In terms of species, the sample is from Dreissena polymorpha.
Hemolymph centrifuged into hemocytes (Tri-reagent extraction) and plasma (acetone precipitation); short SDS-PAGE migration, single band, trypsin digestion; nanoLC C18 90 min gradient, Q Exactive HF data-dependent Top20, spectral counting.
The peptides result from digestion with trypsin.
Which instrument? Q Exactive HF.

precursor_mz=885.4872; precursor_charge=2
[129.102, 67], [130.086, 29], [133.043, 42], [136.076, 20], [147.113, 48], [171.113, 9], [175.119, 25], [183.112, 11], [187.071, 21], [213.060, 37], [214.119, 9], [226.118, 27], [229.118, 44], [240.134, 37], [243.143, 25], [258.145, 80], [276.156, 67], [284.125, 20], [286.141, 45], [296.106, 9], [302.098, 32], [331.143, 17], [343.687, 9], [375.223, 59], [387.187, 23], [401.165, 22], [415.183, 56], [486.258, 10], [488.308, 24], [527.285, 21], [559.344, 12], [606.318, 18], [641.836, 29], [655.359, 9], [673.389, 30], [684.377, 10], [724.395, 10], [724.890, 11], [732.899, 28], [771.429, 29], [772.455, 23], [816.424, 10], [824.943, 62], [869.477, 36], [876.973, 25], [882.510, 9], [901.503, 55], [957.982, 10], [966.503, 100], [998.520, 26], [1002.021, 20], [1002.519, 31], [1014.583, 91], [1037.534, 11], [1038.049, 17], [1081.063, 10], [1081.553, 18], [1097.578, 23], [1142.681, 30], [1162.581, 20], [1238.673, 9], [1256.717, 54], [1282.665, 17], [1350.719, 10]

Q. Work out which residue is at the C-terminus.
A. Residue: lysine (K).

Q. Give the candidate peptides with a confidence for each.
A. LDGEVNKLEVNALVEK - confident, 99%

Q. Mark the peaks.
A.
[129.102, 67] y1-H2O, [130.086, 29] y1-NH3, [133.043, 42] ?, [136.076, 20] ?, [147.113, 48] y1, [171.113, 9] ?, [175.119, 25] ?, [183.112, 11] ?, [187.071, 21] internal GE, [213.060, 37] ?, [214.119, 9] internal VN, [226.118, 27] ?, [229.118, 44] b2, [240.134, 37] ?, [243.143, 25] internal NK, [258.145, 80] a3, [276.156, 67] y2, [284.125, 20] ?, [286.141, 45] b3, [296.106, 9] ?, [302.098, 32] internal DGE, [331.143, 17] ?, [343.687, 9] ?, [375.223, 59] y3, [387.187, 23] a4, [401.165, 22] internal DGEV, [415.183, 56] b4, [486.258, 10] ?, [488.308, 24] y4, [527.285, 21] ?, [559.344, 12] y5, [606.318, 18] b11++, [641.836, 29] b12++, [655.359, 9] ?, [673.389, 30] y6, [684.377, 10] ?, [724.395, 10] ?, [724.890, 11] ?, [732.899, 28] ?, [771.429, 29] y14++, [772.455, 23] y7, [816.424, 10] ?, [824.943, 62] ?, [869.477, 36] b8, [876.973, 25] p-NH3++, [882.510, 9] ?, [901.503, 55] y8, [957.982, 10] ?, [966.503, 100] ?, [998.520, 26] b9, [1002.021, 20] ?, [1002.519, 31] ?, [1014.583, 91] y9, [1037.534, 11] ?, [1038.049, 17] ?, [1081.063, 10] ?, [1081.553, 18] ?, [1097.578, 23] b10, [1142.681, 30] y10, [1162.581, 20] ?, [1238.673, 9] ?, [1256.717, 54] y11, [1282.665, 17] b12, [1350.719, 10] ?

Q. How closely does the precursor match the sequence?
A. Calculated m/z: 885.4858; error: +1.6 ppm.

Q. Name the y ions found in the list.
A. y1, y2, y3, y4, y5, y6, y7, y8, y9, y10, y11 and y14.